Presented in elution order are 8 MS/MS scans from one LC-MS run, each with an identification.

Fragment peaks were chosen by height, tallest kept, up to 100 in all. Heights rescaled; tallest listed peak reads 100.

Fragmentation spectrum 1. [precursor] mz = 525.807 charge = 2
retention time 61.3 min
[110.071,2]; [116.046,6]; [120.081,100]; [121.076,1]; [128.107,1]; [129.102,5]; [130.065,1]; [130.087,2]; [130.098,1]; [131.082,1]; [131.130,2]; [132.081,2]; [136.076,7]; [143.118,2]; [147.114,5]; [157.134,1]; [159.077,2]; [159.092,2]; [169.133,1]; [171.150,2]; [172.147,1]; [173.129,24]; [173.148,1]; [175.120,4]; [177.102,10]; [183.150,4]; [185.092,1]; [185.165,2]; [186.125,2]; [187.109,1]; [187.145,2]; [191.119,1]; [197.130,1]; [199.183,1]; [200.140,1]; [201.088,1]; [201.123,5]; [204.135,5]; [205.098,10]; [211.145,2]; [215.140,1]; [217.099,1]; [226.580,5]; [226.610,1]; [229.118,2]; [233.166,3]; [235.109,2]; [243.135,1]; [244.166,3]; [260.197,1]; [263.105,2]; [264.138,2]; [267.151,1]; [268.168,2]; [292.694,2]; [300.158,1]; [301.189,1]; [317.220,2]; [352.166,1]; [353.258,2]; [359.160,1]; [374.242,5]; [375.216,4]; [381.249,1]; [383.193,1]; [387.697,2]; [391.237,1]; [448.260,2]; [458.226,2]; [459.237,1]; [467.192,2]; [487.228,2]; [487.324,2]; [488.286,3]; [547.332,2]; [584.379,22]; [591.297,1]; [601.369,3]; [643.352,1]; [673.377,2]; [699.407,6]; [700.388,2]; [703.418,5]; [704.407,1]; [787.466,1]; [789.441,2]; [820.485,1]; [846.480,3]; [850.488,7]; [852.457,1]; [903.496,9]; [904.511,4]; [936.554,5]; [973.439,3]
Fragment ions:
ion	m/z
imm F	120.081
y1-H2O	129.102
y1-NH3	130.087
y1	147.114
a2	173.129
int(FG-CO)	177.102
b2	201.123
int(FG)	205.098
y2	260.197
y3	391.237
y4	448.260
y5	547.332
y7	703.418
y8	850.488
b9	904.511
Leading candidate: SIFGVVGMLK (confident)
Monoisotopic mass: 1049.5943 Da

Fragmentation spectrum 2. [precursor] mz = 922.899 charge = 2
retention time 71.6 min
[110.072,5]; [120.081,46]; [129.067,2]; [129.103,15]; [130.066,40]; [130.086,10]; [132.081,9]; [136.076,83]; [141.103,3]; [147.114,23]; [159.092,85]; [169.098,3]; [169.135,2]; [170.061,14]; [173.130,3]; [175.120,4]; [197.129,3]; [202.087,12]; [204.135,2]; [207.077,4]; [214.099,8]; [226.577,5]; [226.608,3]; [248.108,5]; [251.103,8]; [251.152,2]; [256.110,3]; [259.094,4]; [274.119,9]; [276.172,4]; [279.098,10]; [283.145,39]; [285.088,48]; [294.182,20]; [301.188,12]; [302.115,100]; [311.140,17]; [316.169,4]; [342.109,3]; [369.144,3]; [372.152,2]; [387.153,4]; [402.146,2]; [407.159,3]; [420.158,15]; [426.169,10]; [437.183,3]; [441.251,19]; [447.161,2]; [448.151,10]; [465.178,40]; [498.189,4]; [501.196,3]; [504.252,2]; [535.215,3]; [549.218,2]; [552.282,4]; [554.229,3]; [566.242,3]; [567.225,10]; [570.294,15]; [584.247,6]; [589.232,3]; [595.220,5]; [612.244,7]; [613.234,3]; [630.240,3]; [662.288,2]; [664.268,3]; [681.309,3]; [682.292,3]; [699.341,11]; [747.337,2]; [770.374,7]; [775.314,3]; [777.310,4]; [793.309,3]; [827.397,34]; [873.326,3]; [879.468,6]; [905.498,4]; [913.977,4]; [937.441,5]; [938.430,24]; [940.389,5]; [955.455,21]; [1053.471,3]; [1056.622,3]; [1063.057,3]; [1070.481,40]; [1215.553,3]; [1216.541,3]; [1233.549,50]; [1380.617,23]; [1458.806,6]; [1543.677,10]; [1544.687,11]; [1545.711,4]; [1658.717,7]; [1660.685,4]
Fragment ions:
ion	m/z
imm F	120.081
int(GA)	129.067
y1-H2O	129.103
y1-NH3	130.086
imm Y	136.076
y1	147.114
imm W	159.092
int(DY-CO)	251.103
int(EE)	259.094
a2	274.119
y2-H2O	276.172
int(DY)	279.098
int(YF-CO)	283.145
y2	294.182
b2	302.115
int(YF)	311.140
int(DQGA)	372.152
int(GAEE)	387.153
int(YDQ)	407.159
int(DYF)	426.169
a3	437.183
y3	441.251
b3	465.178
y4-H2O	552.282
int(FYDQ)	554.229
y4	570.294
int(DYFY)	589.232
b4	612.244
y11-NH3++	682.292
y5	699.341
y6	770.374
b5	775.314
y7	827.397
y8-H2O	937.441
y8-NH3	938.430
y8	955.455
y9	1070.481
y10	1233.549
y11	1380.617
y12	1543.677
y12 13C	1544.687
y13	1658.717
Leading candidate: WDYFYDQGAEEFFK (confident)
Monoisotopic mass: 1843.7730 Da

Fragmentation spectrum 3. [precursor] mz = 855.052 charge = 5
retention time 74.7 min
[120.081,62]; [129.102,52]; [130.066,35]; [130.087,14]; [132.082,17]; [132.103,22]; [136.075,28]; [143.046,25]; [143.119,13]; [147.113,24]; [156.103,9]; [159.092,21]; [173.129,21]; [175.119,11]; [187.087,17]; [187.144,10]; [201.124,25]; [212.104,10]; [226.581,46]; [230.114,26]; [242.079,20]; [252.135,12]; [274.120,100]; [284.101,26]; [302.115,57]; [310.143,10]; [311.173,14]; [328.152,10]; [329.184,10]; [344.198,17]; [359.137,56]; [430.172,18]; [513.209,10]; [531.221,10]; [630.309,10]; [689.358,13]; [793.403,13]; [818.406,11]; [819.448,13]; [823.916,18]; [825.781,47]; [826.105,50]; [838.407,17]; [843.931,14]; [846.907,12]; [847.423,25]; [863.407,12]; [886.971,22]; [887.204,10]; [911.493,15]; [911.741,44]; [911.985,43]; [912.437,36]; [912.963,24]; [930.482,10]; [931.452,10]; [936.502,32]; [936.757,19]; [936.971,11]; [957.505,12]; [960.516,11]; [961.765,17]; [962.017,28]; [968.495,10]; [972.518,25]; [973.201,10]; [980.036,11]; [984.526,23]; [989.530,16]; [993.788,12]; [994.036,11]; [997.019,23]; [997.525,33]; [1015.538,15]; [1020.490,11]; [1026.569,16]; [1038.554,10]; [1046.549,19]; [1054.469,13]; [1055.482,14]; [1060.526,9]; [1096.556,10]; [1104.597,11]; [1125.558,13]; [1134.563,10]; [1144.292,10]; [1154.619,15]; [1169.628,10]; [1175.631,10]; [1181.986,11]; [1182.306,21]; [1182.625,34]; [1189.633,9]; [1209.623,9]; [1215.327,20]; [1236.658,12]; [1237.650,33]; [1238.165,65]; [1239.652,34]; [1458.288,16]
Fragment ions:
ion	m/z
y1-H2O	129.102
y1-NH3	130.087
y1	147.113
imm W	159.092
int(GAT-H2O)	212.104
int(GAT)	230.114
a2	274.120
b2-H2O	284.101
b2	302.115
int(PET-H2O)	310.143
int(PET)	328.152
int(GATV)	329.184
b3	359.137
b4	430.172
b5-H2O	513.209
b5	531.221
y17++	968.495
y18++	997.019
y18++ 13C	997.525
y9	1026.569
y19++	1046.549
y23++	1237.650
Leading candidate: DWGATVVNADLSKPETIPATLVGIHTVIDC(cam)ATGRPEEPIK (probable)
Monoisotopic mass: 4270.1944 Da

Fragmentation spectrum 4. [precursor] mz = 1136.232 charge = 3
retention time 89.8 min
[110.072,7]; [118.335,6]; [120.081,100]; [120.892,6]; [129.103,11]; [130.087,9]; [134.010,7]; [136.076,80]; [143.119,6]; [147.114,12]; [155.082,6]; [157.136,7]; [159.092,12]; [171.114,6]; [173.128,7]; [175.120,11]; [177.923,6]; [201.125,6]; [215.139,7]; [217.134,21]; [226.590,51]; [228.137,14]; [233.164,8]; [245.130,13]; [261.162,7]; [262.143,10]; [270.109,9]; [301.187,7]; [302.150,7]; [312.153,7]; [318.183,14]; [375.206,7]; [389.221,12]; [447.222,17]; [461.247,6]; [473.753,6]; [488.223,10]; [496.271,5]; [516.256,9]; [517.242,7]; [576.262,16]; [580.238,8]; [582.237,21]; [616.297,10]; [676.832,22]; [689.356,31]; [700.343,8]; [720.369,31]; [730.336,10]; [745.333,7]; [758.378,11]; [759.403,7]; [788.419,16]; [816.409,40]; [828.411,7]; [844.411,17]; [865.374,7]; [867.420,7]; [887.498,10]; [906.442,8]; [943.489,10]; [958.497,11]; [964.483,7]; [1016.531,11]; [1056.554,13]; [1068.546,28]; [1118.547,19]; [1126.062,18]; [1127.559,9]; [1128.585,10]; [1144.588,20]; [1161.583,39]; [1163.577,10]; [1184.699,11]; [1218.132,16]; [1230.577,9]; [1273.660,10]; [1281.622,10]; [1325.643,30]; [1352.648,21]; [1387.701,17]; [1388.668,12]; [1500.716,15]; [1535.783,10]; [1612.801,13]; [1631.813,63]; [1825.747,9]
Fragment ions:
ion	m/z
imm F	120.081
y1-H2O	129.103
y1-NH3	130.087
imm Y	136.076
int(AV-CO)	143.119
y1	147.114
imm W	159.092
int(AV)	171.114
int(PF-CO)	217.134
int(FL-CO)	233.164
int(PF)	245.130
int(FL)	261.162
y2	262.143
int(PFG)	302.150
b3	318.183
b4	389.221
y4	447.222
y5	576.262
b13++	676.832
y6	689.356
int(PFGWQE)	745.333
y7	788.419
y14++	816.409
y8	887.498
y9	1016.531
b11	1118.547
y10-NH3	1127.559
y10	1144.588
b12	1281.622
b13	1352.648
y12	1387.701
b27-NH3++	1500.716
b15	1612.801
y14	1631.813
Leading candidate: GFLAVSDNKDAYAFLYPFGWQEVVIEGQDK (confident)
Monoisotopic mass: 3405.6558 Da

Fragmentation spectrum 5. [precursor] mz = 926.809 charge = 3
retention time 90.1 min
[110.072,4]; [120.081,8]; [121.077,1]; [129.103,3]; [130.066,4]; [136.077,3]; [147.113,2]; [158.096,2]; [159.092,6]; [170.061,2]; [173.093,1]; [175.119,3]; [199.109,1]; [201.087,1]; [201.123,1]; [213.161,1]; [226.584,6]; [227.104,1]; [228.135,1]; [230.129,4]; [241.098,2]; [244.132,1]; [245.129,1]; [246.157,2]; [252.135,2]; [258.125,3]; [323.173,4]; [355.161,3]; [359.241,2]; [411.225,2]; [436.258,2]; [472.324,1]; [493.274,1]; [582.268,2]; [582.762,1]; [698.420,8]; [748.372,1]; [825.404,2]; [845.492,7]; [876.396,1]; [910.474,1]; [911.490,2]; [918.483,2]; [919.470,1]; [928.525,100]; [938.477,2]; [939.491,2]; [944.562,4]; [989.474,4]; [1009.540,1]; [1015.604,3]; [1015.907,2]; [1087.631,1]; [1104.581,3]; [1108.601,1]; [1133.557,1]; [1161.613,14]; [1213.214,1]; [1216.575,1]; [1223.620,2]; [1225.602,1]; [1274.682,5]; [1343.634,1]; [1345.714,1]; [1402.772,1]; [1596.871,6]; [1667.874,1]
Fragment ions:
ion	m/z
imm H	110.072
imm F	120.081
y1-H2O	129.103
imm Y	136.077
y1	147.113
a2	173.093
b2	201.087
y3	411.225
y7	825.404
b7	876.396
y8	938.477
b8	989.474
y10	1108.601
y11	1223.620
b11	1343.634
Leading candidate: AEVYFHEIPEQVIDGLIDDAITYK (probable)
Monoisotopic mass: 2777.3800 Da

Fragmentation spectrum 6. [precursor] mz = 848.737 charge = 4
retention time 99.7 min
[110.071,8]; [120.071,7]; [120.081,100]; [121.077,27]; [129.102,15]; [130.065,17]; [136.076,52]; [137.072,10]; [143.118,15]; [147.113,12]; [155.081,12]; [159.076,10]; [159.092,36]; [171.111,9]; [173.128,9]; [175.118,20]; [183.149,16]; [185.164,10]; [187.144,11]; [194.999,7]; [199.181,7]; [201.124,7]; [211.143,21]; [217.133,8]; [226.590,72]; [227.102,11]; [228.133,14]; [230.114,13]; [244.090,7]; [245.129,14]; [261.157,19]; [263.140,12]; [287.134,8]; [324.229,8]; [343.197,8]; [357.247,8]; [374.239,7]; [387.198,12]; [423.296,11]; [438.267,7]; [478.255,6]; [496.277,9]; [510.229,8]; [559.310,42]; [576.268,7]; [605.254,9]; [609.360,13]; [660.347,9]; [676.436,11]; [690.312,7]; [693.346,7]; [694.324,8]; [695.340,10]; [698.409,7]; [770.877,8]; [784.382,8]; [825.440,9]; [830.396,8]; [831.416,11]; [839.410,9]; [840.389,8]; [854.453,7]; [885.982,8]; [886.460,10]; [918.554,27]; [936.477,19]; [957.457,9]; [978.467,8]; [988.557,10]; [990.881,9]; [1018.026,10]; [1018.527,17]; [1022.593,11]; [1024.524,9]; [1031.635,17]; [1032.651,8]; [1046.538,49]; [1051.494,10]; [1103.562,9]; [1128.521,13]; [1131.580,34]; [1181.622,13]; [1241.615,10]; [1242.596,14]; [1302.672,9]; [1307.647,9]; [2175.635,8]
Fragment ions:
ion	m/z
imm F	120.081
imm Y	136.076
imm W	159.092
y1	175.118
a2	183.149
b2	211.143
int(GIG)	228.133
b3	324.229
y3	387.198
b4	423.296
int(PGVLE)	496.277
int(PGVLEL)	609.360
b7	676.436
y21+++	825.440
y14++	885.982
b9	918.554
y15++	936.477
y8	988.557
y16++	1018.026
y16++ 13C	1018.527
b10	1031.635
y17++	1046.538
y19++	1131.580
Leading candidate: LPLVPGVLELVGIGYTGWFTYKNLVFKPDR (probable)
Monoisotopic mass: 3390.8744 Da

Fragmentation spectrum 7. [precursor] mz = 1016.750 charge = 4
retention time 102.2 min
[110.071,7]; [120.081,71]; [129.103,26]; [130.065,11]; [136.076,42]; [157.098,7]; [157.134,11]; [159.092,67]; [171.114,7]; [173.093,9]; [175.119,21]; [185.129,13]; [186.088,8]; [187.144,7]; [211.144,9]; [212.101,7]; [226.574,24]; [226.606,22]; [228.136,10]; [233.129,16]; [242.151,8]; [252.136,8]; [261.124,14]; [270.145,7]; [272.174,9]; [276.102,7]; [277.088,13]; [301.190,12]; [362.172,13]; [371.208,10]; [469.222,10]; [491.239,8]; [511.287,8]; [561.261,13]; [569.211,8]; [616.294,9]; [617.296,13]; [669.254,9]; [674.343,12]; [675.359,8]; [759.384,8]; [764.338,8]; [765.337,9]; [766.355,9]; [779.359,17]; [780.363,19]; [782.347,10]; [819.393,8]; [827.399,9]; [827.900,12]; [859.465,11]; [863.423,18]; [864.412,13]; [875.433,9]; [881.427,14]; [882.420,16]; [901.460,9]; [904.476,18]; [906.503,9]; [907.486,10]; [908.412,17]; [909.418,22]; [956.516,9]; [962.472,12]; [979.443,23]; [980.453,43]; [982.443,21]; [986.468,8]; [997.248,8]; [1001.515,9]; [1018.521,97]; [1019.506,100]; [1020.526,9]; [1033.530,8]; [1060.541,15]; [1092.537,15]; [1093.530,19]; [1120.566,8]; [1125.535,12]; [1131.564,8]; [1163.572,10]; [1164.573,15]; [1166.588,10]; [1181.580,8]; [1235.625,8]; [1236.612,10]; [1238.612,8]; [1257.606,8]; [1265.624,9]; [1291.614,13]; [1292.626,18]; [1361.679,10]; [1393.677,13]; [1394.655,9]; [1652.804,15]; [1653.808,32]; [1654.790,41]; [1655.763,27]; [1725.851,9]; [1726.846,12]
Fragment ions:
ion	m/z
imm F	120.081
imm Y	136.076
y1	175.119
y3-NH3++	226.606
int(PAT-H2O)	252.136
int(PAT)	270.145
b3	276.102
int(PYT)	362.172
y3	469.222
int(PATLQ)	511.287
y4	616.294
b6	669.254
b7-H2O	764.338
y5	779.359
b7	782.347
b8	881.427
y6	908.412
b9-H2O	962.472
y7	979.443
y8	1092.537
y9	1163.572
y11	1291.614
y11 13C	1292.626
y14	1652.804
Leading candidate: GAM(ox)EYTIVVAETADSPATLQYLAPYTGAALAEYFMYR (probable)
Monoisotopic mass: 4062.9271 Da

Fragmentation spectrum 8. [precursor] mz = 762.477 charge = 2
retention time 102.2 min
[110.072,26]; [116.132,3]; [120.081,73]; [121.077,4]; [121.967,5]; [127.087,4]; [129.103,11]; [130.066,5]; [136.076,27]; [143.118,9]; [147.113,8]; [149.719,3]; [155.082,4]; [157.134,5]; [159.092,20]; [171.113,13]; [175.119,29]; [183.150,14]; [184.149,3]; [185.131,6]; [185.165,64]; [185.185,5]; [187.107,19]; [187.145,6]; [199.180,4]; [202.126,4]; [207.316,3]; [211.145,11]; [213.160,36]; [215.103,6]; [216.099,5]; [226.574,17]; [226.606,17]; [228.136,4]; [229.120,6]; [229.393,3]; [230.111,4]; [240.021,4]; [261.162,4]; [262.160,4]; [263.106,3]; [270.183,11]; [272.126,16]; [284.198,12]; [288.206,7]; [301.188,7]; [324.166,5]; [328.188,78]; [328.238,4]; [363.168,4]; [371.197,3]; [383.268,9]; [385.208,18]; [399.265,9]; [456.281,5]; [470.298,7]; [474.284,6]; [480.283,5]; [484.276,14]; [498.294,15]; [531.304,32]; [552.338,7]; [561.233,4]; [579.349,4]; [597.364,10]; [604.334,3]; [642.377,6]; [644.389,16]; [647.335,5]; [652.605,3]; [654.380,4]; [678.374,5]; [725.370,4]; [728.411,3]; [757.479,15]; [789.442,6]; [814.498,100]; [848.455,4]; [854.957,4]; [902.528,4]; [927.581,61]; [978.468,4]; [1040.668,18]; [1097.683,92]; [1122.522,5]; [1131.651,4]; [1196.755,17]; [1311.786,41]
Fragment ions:
ion	m/z
int(GL-CO)	143.118
imm W	159.092
int(GL)	171.113
y1	175.119
a2	185.165
int(DV-CO)	187.107
b2	213.160
int(DV)	215.103
int(LD)	229.120
int(VGL)	270.183
int(DVG)	272.126
int(GLL)	284.198
y2	288.206
b3	328.188
int(VGLL)	383.268
int(LDVG)	385.208
a5	456.281
y3	474.284
b5	484.276
y4	531.304
b6-H2O	579.349
b6	597.364
y5	644.389
y6	757.479
y7	814.498
y8	927.581
y9	1040.668
y10	1097.683
y11	1196.755
y12	1311.786
Leading candidate: VLDVGLLGLLGWLR (confident)
Monoisotopic mass: 1522.9235 Da

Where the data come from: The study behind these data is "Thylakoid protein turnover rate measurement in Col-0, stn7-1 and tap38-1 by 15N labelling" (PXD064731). Sample: Arabidopsis thaliana. Thylakoid proteins reduced (TCEP), alkylated (iodoacetamide), trypsin in-solution digest, C18 desalting; nano-LC (Ultimate 3000, PepMap C18) on Orbitrap Exploris 240 with a long acetonitrile gradient; 15N metabolic labelling for turnover. Conditions of this sample: strain: Col-0; genotype: wild type; treatment: 15N metabolic labelling. The peptides come from proteins digested with trypsin. Acquired on Orbitrap Exploris 240 with HCD.